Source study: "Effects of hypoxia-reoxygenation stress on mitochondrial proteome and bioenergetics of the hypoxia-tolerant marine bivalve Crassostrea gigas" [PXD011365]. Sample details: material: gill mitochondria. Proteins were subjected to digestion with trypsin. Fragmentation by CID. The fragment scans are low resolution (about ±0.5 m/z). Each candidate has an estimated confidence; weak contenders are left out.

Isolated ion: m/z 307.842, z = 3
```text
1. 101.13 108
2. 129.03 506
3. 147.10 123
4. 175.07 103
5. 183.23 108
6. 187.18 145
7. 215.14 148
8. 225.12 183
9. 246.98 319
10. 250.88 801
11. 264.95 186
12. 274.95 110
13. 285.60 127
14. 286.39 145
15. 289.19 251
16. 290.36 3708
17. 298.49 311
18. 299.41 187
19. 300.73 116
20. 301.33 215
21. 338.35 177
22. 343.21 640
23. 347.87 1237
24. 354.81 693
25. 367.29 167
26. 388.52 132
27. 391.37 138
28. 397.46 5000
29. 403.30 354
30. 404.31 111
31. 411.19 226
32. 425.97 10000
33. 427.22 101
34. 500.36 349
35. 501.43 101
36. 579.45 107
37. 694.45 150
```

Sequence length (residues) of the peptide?
Its length is 8 residues.

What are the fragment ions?
290.36 (y(4)(2+)); 347.87 (y(5)(2+)); 397.46 (y(6)(2+)); 425.97 (y(7)(2+)); 129.03 (b(2)); 343.21 (b(4)); 301.33 (b(6)-18(2+))

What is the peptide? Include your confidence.
1. AGVDYIRK (99%)